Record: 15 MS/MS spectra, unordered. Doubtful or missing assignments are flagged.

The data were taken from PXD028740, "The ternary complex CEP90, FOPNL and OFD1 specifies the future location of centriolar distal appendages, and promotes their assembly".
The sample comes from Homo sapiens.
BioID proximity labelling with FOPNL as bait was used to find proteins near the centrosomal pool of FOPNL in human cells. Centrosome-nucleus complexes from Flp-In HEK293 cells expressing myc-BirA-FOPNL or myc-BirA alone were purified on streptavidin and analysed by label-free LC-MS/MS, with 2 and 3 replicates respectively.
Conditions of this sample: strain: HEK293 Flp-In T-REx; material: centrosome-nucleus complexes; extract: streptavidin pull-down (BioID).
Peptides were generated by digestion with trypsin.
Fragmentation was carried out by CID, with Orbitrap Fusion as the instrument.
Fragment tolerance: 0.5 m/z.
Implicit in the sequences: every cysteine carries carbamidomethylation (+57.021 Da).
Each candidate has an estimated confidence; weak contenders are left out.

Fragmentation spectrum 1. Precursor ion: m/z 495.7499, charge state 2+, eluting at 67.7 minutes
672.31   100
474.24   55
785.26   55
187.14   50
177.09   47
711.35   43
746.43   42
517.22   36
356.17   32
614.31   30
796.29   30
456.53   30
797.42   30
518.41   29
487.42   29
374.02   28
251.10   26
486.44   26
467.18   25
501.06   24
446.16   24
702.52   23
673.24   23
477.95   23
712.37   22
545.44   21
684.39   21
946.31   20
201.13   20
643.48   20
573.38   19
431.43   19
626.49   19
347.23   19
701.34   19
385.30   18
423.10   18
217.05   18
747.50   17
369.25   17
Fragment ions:
177.09 y(2) +SA
474.24 y(5) +PSL
347.23 b(3) +MSQ
446.16 b(4) +V
517.22 b(5) +A
614.31 b(6) +P
701.34 b(7) +S
201.13 b(2)-H2O
Top candidate: MSQVAPSLSA
Conf.: 99%

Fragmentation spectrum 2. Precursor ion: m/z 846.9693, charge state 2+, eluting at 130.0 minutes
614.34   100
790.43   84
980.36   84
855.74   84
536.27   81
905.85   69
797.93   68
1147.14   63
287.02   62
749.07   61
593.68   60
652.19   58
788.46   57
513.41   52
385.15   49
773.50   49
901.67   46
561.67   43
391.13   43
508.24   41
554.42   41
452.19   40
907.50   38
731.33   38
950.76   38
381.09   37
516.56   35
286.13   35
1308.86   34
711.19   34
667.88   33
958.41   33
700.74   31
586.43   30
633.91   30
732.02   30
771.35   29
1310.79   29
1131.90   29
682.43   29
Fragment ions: nothing assigned
Top candidate: no reliable match

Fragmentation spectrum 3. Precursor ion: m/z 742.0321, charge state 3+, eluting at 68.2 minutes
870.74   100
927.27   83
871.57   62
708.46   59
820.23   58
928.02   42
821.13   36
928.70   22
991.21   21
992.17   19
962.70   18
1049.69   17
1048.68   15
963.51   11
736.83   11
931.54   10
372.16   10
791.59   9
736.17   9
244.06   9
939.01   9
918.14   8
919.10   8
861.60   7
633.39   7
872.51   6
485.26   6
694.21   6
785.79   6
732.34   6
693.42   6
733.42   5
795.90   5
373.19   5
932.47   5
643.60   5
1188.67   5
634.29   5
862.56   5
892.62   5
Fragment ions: nothing assigned
Top candidate: no confident match

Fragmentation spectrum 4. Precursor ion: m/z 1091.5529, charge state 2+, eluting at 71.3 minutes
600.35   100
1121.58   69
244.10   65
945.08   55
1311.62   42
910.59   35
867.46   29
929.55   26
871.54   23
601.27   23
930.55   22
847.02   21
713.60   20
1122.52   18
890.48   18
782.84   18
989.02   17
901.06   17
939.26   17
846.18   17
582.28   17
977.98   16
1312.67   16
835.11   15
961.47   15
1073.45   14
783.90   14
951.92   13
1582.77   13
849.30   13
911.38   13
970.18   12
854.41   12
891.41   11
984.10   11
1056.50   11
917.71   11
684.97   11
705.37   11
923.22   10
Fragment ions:
244.10 y(2) +PQ
600.35 y(6)
713.60 y(7) +L
871.54 y(9) +GT
939.26 b(9)
1311.62 b(13)
684.97 b(14)^2+ +G
1582.77 b(16) +TL
970.18 b(20)^2+
582.28 y(6)-H2O
854.41 y(9)-NH3
601.27 y(6) M+1
1312.67 b(13) M+1
Top candidate: KQEGPATQVDSAVGTLPATSPQ
Conf.: 90%

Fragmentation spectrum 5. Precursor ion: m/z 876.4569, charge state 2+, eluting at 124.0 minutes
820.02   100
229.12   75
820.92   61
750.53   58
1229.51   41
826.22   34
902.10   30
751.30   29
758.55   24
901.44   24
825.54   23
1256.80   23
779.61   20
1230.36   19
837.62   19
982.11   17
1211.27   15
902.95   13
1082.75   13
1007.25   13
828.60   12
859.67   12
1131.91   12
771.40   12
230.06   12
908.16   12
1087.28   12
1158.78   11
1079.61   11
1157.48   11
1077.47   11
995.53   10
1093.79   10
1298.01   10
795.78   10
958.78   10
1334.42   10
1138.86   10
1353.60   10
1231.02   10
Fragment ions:
229.12 y(2) +PL
1082.75 y(10)
1157.48 b(11)
1256.80 b(12) +V
Top candidate: LSDALAVEDDQVAPVPL
Conf.: 40%

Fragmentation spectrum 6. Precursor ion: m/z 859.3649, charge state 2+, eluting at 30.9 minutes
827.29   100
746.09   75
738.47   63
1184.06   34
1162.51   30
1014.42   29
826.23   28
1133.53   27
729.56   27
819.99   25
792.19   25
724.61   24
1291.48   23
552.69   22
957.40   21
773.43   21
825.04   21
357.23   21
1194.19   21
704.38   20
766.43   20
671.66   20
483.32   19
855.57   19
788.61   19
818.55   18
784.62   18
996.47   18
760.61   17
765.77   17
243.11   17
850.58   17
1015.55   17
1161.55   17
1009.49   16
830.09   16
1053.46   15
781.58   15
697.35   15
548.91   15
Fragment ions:
697.35 y(6)
826.23 y(7) +E
1014.42 y(9) +ST
1161.55 y(10) +M(ox)
738.47 y(13)^2+ +NAE
243.11 b(2) +IE
357.23 b(3) +N
704.38 b(6) +AEM(ox)
996.47 y(9)-H2O
773.43 b(7)-H2O
850.58 precursor-H2O^2+
1015.55 y(9) M+1
Top candidate: IENAEM(ox)STESYDQGK
Conf.: 85%

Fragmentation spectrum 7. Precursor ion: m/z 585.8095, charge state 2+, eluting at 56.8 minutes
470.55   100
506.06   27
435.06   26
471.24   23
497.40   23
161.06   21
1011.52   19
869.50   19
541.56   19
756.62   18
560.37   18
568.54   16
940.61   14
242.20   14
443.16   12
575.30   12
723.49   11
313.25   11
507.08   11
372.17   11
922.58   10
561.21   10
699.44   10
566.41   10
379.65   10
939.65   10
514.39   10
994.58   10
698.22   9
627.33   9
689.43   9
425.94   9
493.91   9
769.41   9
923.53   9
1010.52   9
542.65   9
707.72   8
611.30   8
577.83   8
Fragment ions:
161.06 y(2) +AA
560.37 y(6)
242.20 b(2) +LQ
313.25 b(3) +A
497.40 b(5) +LA
611.30 b(6) +N
939.65 b(9) +EQA
1010.52 b(10) +A
723.49 b(7)-NH3
922.58 b(9)-NH3
Top candidate: LQALANEQAAAA
Conf.: 99%

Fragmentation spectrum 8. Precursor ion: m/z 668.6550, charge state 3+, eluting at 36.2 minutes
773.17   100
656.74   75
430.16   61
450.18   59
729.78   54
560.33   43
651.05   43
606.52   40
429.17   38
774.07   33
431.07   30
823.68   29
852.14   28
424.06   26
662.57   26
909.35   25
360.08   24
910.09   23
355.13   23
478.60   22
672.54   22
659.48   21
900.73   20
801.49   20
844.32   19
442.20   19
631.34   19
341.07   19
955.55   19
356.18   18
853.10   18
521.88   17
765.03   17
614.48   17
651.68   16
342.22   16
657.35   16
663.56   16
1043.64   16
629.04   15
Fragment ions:
429.17 y(4)
631.34 y(6) +DS
801.49 y(8) +GL
955.55 y(10) +GP
478.60 y(10)^2+
521.88 y(11)^2+ +S
629.04 y(13)^2+ +TL
672.54 y(14)^2+ +S
729.78 y(15)^2+ +N
773.17 y(16)^2+ +S
823.68 y(17)^2+ +T
852.14 y(18)^2+ +G
909.35 y(19)^2+ +N(deam)
341.07 b(4)-H2O
442.20 b(5)-H2O
Top candidate: EGN(deam)GTSNSTLSGPGLDSKPGK
Conf.: 75%
Could also be: EGNGTSN(deam)STLSGPGLDSKPGK 20%

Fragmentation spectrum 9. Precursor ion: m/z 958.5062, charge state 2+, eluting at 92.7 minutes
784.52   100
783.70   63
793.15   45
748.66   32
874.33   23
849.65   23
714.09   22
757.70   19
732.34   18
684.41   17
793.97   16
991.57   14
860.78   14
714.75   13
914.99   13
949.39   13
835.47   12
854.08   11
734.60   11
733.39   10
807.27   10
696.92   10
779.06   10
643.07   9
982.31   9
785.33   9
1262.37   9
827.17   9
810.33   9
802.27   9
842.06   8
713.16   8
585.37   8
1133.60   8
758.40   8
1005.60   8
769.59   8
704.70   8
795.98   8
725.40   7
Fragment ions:
1005.60 y(10)
1133.60 y(11) +K
914.99 y(18)^2+
585.37 b(6)
684.41 b(7) +V
783.70 b(8) +V
643.07 b(12)^2+
714.09 b(14)^2+ +AA
793.15 b(16)^2+ +SA
849.65 b(17)^2+ +I
991.57 b(10)-NH3
949.39 precursor-H2O^2+
Top candidate: SPASIEVVKPM(ox)EAASAILS
Conf.: 98%

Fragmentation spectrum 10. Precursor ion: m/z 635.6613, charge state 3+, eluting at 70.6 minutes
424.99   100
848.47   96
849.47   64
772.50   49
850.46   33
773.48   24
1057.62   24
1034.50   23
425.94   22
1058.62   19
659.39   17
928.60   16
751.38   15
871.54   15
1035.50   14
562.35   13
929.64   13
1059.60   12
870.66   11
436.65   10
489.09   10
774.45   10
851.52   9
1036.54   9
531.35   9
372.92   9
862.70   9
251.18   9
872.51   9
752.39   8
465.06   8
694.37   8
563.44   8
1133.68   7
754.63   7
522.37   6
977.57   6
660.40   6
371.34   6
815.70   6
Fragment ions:
371.34 y(3) +PVR
531.35 y(4) +C
694.37 y(5) +Y
751.38 y(6) +G
848.47 y(7) +P
424.99 y(7)^2+
977.57 y(8) +E
489.09 y(8)^2+
1034.50 y(9) +G
1133.68 y(10) +V
251.18 b(2) +LH
562.35 b(5) +PVD
659.39 b(6) +P
772.50 b(7) +I
871.54 b(8) +V
436.65 b(8)^2+
928.60 b(9) +G
465.06 b(9)^2+
1057.62 b(10) +E
660.40 b(6) M+1
752.39 y(6) M+1
773.48 b(7) M+1
849.47 y(7) M+1
872.51 b(8) M+1
1035.50 y(9) M+1
1058.62 b(10) M+1
Top candidate: LHPVDPIVGEPGYCPVR
Conf.: 99%

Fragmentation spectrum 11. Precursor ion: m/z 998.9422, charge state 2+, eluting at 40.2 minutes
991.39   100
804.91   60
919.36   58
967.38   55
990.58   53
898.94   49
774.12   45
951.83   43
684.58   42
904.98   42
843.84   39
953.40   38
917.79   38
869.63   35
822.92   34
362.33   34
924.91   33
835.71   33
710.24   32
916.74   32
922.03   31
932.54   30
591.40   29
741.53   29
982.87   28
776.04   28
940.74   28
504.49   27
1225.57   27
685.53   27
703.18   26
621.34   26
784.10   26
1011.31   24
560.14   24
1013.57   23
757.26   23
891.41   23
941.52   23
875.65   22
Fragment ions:
362.33 y(3) +TNK
504.49 y(5) +AA
591.40 y(6) +S
757.26 b(7)-NH3
Top candidate: LAEQM(ox)ANDSDDSISAATNK
Conf.: 45%

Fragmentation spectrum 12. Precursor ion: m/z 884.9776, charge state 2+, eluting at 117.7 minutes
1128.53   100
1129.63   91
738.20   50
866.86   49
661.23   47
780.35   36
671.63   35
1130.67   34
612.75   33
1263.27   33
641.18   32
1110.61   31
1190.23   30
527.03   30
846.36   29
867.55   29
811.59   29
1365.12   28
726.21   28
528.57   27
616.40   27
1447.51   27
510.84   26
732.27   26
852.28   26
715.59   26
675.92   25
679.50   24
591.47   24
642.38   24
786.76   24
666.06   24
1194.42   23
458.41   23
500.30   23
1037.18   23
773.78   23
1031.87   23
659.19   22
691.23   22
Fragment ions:
732.27 y(7)
1128.53 y(11)
780.35 y(15)^2+
641.18 b(6)
738.20 b(7) +P
500.30 a(5)
Top candidate: IPIGFIPLGETSSLSHT
Conf.: 65%

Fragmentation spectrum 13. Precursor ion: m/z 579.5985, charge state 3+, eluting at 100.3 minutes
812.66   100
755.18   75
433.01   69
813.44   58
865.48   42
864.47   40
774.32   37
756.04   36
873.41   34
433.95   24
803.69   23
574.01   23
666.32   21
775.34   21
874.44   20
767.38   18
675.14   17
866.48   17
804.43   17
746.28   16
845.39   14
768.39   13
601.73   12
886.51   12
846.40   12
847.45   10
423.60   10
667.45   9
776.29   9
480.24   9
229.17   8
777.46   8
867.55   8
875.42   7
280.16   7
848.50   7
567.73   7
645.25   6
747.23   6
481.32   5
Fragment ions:
480.24 y(4)
666.32 y(6) +SV
767.38 y(7) +T
864.47 y(8) +P
433.01 y(8)^2+
601.73 y(11)^2+ +SE(na)V
675.14 y(12)^2+ +F
755.18 y(13)^2+ +C
812.66 y(14)^2+ +D
229.17 b(2) +ID
774.32 b(6)
873.41 b(7) +V
574.01 precursor-H2O^3+
667.45 y(6) M+1
775.34 b(6) M+1
874.44 b(7) M+1
Top candidate: IDCFSEVPTSVFGEK with a sodium ion in place of a proton (+21.982 Da); the site is not settled
Conf.: 90%

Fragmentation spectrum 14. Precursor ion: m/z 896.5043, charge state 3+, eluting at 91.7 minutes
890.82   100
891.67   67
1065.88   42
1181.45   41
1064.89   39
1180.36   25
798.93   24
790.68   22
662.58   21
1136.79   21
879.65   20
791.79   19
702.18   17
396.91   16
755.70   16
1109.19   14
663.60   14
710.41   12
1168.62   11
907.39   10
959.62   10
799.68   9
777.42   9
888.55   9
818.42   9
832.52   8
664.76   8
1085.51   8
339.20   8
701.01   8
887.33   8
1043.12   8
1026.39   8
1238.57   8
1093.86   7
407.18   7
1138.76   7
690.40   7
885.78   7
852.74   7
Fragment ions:
396.91 y(7)^2+
790.68 y(15)^2+
959.62 y(18)^2+ +QPI
1064.89 y(20)^2+ +PL
710.41 y(20)^3+
1136.79 y(22)^2+ +GS
1180.36 y(23)^2+ +S
888.55 y(8)-NH3
890.82 precursor-H2O^3+
Top candidate: QSLSGSPLQPIPASPPPQIPPGLRPR
Conf.: 90%

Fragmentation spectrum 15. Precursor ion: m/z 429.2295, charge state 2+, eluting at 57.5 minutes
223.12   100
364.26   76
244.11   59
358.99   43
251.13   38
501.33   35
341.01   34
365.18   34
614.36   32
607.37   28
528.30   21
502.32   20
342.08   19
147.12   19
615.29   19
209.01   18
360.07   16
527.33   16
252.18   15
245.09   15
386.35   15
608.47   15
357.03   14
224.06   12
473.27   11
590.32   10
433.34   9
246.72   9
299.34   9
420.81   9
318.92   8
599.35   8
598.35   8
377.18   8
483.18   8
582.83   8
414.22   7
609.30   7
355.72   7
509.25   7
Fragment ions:
147.12 y(1) +Q
244.11 y(2) +P
607.37 y(5) +LHI
251.13 b(2) +SY
364.26 b(3) +L
501.33 b(4) +H
614.36 b(5) +I
590.32 y(5)-NH3
483.18 b(4)-H2O
223.12 a(2)
473.27 a(4)
608.47 y(5) M+1
Top candidate: SYLHIPQ
Conf.: 95%